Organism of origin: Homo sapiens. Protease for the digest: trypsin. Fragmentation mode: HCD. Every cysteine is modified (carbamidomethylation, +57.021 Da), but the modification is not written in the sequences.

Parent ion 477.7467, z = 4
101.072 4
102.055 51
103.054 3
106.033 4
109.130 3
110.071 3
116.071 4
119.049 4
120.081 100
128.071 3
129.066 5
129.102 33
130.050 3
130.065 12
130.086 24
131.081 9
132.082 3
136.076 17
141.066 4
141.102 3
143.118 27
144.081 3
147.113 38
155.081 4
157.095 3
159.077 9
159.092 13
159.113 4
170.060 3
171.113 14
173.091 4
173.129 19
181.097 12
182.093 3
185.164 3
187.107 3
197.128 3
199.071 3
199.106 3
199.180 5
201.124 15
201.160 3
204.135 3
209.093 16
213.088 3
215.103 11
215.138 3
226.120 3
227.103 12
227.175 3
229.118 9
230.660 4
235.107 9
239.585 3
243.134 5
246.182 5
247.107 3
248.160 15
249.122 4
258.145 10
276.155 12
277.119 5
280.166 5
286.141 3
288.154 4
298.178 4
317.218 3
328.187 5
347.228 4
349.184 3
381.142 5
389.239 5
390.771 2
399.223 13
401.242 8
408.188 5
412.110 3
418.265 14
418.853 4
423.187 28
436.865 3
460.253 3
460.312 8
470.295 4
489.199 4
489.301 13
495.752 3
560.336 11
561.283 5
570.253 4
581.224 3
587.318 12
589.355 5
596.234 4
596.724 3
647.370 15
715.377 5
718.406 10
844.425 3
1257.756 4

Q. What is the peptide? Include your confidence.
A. AVLDVFEEGTEASAATAVK
Confidence: 99%

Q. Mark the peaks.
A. {"147.11": "y1", "246.18": "y2", "317.22": "y3", "159.11": "y3++", "418.27": "y4", "489.30": "y5", "560.34": "y6", "647.37": "y7", "718.41": "y8", "171.11": "b2", "399.22": "b4", "129.10": "y1-H2O", "130.09": "y1-NH3", "401.24": "y4-NH3", "201.12": "y4-NH3++", "143.12": "a2", "328.19": "internal-VLD", "102.06": "E immonium", "120.08": "F immonium"}